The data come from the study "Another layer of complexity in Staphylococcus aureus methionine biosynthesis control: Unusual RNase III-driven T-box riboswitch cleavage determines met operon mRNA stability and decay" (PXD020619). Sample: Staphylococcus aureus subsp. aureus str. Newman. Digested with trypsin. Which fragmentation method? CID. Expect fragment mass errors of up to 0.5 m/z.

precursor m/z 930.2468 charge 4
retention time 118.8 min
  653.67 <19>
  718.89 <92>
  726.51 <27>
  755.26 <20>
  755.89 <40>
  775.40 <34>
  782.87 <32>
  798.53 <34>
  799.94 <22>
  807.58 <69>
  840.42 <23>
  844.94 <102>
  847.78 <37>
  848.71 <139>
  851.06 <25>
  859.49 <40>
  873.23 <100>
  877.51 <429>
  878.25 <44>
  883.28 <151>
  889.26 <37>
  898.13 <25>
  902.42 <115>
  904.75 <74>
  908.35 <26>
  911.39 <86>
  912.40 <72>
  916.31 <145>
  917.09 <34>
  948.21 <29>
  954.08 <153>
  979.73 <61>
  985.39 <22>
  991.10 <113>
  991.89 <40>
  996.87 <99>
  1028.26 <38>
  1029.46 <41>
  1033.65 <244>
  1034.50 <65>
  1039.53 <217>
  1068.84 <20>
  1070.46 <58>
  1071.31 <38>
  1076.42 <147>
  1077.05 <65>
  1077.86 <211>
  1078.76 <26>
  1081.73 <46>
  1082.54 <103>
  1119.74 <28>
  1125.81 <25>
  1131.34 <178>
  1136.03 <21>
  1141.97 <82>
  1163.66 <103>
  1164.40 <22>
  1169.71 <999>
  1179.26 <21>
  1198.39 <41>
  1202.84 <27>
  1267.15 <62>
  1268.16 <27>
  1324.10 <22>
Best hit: LVDFQQQIVDHIQPVKQEFIPVERDEALVER
How sure: almost certain
Elemental formula: C167H265N45O51
Theoretical neutral mass: 3716.9526 Da
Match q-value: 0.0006
Taxon: Staphylococcus aureus
Neutral mass: 3716.958 Da
Annotation: y16^2 = 979.73, y18^2 +PV = 1077.86, y19^2 +Q = 1141.97, y21^3 +HI = 844.94, y22^3 +D = 883.28, y23^3 +V = 916.31, y24^3 +I = 954.08, y25^3 +Q = 996.87, y26^3 +Q = 1039.53, b7 = 859.49, b23^3 = 911.39, b12^2 or y18^3 = 718.89, y22-H2O^3 or y22-NH3^3 = 877.51, y29^3 or b10-NH3 = 1169.71